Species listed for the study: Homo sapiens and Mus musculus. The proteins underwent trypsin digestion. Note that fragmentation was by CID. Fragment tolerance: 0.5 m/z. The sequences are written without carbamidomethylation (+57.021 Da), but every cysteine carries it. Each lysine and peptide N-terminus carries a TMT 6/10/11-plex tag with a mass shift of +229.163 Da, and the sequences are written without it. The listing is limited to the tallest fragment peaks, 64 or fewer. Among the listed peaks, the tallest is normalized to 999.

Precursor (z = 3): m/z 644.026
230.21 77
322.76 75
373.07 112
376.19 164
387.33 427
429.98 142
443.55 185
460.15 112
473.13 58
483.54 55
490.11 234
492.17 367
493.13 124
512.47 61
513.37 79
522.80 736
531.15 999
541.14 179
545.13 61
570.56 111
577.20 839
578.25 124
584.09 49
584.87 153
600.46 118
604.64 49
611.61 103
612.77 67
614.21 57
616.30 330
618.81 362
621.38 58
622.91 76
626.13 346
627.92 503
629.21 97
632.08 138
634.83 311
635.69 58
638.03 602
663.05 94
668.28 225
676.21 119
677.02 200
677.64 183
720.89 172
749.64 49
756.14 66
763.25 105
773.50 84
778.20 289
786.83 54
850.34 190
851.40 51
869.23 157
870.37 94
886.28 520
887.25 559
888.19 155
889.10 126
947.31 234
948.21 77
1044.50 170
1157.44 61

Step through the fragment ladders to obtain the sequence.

The neutral mass of the precursor (m/z 644.026, 3+) is 1929.056 Da.

With water plus a proton (19.018) as the starting point, the y ladder from the C-terminus reads:
y1 376.19: +357.17 = K(+229.16)
y2 490.11: +113.92 = N
y3 577.20: +87.09 = S
y4 676.21: +99.01 = V
y5 763.25: +87.04 = S
y6 850.34: +87.09 = S
y7 947.31: +96.97 = P
y8 1044.50: +97.19 = P
y9 1157.44: +112.94 = L/I
Mass difference, last y ion to MH+: 772.62 = a mass that would fit K(+229.16) + W, after taking off the terminal +229.16

That gives <gap 772.62>LPPSSVSNK; these steps do not settle the rest. L is written for L/I.

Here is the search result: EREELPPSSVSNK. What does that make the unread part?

The gap of 772.62 is [+229.1629]-EREE, calculated 772.392.
Whole peptide: calculated 1929.057 Da, measured 1929.056.

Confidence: 99%
Identified fragments: 322.76 = b3++; 376.19 = y1; 387.33 = b4++; 443.55 = b5++; 473.13 = y2-NH3; 490.11 = y2; 492.17 = b6++; 522.80 = y8++; 541.14 = b7++; 577.20 = y3; 578.25 = y3 13C; 584.09 = b8++; 616.30 = a3; 618.81 = b9-H2O++; 626.13 = b3-H2O; 627.92 = b9++; 634.83 = y10-H2O++; 638.03 = precursor-H2O+++; 668.28 = b10-H2O++; 676.21 = y4; 677.64 = b10++; 720.89 = b11++; 756.14 = b4-NH3; 763.25 = y5; 786.83 = y12++; 850.34 = y6; 851.40 = y6 13C; 869.23 = b5-NH3; 870.37 = b5-NH3 13C; 886.28 = b5; 947.31 = y7; 948.21 = y7 13C; 1044.50 = y8; 1157.44 = y9